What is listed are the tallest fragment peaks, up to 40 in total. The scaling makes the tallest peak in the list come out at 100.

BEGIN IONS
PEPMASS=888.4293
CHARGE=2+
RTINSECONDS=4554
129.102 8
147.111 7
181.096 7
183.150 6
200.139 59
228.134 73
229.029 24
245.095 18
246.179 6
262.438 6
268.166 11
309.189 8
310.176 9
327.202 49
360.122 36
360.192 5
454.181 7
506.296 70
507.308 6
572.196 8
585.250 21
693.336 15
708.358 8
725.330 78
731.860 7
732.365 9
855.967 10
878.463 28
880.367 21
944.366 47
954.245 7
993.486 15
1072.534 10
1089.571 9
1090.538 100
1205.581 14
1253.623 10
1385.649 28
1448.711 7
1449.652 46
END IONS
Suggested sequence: NLVPM[+15.9949]DPN[+0.9840]GLSDPYVK
Confidence in the match: 0.80
Could also be: NLVP[+15.9949]MDPN[+0.9840]GLSDPYVK (0.20)
The fragments leave the site open.
Fragment ions (best match): 129.102 [y1-H2O], 147.111 [y1], 200.139 [a2], 228.134 [b2], 245.095 [internal-PM[+15.9949]], 246.179 [y2], 309.189 [b3-H2O], 310.176 [b3-NH3], 327.202 [b3], 360.122 [internal-PM[+15.9949]D], 360.192 [internal-PYV], 506.296 [y4], 585.250 [internal-PN[+0.9840]GLSD], 708.358 [y6], 725.330 [y13^2], 878.463 [y8], 993.486 [y9], 1072.534 [y10-H2O], 1090.538 [y10], 1385.649 [y13-CH4SO], 1449.652 [y13]

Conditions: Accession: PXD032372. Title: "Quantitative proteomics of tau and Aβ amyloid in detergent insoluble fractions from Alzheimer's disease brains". The sample originates from Homo sapiens. Digestion of the proteins employed trypsin. The measurements used Orbitrap Eclipse as the mass spectrometer and HCD for fragmentation.